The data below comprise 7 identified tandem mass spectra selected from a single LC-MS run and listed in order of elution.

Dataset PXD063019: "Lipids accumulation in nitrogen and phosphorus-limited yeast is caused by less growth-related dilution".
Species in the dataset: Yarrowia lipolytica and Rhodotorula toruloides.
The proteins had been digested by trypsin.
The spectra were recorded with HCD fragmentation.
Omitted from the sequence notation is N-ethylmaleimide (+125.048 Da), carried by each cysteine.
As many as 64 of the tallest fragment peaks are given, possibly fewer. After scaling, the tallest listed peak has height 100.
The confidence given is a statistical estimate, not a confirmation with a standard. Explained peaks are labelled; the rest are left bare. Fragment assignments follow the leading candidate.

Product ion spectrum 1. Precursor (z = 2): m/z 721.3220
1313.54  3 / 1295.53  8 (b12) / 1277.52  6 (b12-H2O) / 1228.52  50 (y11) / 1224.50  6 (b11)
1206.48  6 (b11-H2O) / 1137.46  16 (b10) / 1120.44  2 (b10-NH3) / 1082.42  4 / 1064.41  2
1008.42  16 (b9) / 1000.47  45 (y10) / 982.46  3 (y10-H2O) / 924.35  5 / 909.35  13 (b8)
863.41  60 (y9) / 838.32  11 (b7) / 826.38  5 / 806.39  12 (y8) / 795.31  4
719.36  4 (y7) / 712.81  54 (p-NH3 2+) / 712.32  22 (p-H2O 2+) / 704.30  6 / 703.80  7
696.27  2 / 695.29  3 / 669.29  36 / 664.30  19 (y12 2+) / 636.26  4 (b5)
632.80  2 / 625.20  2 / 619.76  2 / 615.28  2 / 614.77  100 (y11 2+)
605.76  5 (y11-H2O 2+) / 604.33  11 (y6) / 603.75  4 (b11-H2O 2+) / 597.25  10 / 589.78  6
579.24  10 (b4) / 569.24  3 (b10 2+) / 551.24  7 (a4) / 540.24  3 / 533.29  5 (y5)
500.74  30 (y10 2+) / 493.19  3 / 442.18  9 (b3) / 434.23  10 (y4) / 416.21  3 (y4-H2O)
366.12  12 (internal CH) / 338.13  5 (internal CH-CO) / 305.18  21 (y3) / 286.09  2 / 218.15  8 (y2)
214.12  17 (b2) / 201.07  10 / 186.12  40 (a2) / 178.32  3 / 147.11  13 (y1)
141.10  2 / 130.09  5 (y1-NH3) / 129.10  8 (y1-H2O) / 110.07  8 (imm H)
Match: NVCHGSDAVESAK [0.99]
Chemical formula: C58H92N18O23S
Cleavages seen: 12 of 12
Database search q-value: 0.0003
Observed mass: 1440.629 Da

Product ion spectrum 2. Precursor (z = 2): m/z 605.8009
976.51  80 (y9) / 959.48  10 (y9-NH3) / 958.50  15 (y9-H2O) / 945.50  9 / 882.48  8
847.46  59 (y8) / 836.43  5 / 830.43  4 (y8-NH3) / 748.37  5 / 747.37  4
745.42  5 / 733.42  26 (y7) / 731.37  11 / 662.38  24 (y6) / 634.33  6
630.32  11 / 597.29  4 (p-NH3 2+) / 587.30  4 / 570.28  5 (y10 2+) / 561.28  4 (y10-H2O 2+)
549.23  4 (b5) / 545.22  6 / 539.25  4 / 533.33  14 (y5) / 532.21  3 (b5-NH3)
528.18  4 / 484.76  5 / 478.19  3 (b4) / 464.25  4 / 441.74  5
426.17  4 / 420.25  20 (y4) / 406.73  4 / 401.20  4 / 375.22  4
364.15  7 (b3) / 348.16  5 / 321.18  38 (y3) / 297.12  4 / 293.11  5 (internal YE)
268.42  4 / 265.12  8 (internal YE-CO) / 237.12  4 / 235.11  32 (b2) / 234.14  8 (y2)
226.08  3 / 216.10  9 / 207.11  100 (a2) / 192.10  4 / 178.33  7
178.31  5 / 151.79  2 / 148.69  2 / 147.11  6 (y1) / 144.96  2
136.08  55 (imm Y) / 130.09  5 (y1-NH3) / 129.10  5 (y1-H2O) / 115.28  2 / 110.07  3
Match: AYENAELVSSK [0.99]
Chemical formula: C52H83N13O20
Cleavages seen: 10 of 10
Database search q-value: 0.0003
Observed mass: 1209.587 Da

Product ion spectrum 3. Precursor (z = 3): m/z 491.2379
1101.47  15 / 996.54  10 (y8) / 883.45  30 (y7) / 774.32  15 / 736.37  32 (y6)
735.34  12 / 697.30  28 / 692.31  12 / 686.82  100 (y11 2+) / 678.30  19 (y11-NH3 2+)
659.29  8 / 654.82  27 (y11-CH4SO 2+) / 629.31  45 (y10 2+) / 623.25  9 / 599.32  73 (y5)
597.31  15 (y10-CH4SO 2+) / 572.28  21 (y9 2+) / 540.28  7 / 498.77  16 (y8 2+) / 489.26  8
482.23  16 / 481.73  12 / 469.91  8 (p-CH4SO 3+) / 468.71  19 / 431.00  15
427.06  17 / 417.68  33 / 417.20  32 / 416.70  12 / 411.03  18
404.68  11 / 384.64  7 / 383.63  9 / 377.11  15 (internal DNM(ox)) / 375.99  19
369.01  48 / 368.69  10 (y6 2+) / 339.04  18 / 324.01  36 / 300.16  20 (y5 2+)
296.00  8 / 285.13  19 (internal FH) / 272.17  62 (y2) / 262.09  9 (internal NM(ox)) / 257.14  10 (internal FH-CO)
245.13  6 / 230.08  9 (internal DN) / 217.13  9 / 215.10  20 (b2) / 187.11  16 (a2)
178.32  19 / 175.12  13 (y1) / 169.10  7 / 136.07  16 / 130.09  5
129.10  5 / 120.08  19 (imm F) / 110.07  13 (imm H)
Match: VDNM(ox)IFHPTEPR [0.99]
Chemical formula: C64H98N18O20S
Cleavages seen: 9 of 11
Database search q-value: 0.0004
Observed mass: 1470.692 Da

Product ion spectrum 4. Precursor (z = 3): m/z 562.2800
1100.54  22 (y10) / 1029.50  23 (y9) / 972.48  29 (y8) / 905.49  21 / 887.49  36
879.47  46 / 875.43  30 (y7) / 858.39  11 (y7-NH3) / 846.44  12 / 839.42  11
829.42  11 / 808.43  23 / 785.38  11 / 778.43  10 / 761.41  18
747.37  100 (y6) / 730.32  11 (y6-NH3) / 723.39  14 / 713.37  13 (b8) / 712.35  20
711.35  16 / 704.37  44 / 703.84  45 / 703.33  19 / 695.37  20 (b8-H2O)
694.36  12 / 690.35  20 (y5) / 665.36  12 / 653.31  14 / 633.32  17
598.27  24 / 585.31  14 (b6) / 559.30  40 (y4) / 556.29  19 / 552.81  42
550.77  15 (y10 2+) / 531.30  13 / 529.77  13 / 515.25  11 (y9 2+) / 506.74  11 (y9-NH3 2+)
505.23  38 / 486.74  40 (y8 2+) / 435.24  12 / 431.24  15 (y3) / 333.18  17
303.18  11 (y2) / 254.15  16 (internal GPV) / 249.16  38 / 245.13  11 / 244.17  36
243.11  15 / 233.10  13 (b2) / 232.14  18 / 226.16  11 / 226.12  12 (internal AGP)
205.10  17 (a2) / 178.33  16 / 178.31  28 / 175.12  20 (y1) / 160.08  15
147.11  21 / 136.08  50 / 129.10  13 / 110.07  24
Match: MTGPVVAGPQGMQQQR [0.99]
Chemical formula: C69H117N23O22S2
Cleavages seen: 11 of 15
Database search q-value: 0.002
Observed mass: 1683.818 Da
Likely also present: AHLM(ox)EIQVNGGSVADK, 3+, precursor 562.28. Ions: 147.11 = y1 | 333.18 = y3 | 598.27 = b5 | 633.32 = y7 | 839.42 = b7 | 846.44 = y9

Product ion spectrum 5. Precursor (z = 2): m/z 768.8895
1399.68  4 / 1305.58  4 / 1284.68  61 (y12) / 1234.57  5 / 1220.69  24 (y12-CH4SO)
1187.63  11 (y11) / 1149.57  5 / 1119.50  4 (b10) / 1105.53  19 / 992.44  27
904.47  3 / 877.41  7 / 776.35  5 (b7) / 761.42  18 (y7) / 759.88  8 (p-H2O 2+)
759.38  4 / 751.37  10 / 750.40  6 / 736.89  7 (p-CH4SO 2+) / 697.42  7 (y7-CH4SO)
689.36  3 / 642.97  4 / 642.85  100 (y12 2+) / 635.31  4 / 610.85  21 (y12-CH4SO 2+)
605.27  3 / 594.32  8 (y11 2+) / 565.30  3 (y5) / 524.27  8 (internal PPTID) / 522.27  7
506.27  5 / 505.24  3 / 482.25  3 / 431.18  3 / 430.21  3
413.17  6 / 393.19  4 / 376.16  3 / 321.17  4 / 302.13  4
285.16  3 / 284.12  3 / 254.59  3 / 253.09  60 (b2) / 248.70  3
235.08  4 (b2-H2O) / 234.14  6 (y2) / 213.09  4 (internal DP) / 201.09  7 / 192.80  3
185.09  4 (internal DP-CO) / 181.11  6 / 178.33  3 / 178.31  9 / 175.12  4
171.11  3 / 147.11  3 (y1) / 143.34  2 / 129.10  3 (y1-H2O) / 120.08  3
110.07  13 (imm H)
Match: HDPPTIDPVM(ox)LASK [0.99]
Chemical formula: C67H109N17O22S
Cleavages seen: 7 of 13
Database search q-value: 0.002
Observed mass: 1535.764 Da

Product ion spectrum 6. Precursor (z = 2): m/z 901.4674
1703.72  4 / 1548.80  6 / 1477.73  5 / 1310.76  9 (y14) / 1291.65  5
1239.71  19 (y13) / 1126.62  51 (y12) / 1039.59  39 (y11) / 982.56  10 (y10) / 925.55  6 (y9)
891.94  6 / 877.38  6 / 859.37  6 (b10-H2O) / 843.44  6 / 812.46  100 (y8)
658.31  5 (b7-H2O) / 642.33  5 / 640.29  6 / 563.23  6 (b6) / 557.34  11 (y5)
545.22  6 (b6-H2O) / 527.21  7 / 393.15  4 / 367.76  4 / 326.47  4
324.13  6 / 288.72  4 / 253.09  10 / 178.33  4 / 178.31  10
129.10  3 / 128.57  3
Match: STSSEALSGGIPASPALTR [0.90]
Chemical formula: C75H128N22O29
Cleavages seen: 8 of 18
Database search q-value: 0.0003
Observed mass: 1800.920 Da

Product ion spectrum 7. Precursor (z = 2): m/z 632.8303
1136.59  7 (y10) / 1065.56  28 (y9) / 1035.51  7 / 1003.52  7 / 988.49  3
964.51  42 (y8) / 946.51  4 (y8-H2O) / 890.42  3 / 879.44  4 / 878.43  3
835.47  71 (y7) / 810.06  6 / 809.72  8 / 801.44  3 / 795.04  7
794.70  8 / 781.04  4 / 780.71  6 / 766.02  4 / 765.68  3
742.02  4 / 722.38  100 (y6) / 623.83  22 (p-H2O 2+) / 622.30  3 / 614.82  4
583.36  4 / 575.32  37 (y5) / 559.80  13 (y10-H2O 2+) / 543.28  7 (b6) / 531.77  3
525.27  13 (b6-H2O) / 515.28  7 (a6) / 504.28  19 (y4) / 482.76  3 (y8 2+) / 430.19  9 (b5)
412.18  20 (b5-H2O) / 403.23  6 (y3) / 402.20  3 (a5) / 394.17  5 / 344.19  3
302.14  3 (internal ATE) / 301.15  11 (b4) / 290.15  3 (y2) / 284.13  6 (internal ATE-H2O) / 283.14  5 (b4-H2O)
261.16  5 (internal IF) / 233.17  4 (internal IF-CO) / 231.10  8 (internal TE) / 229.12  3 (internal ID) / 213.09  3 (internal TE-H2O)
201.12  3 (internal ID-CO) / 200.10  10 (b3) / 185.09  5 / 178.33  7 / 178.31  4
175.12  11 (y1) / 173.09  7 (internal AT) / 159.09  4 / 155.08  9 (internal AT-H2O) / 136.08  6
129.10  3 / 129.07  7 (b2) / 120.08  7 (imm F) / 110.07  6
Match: GAATEIFATIDR [0.99]
Chemical formula: C55H89N15O19
Cleavages seen: 10 of 11
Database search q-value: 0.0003
Observed mass: 1263.646 Da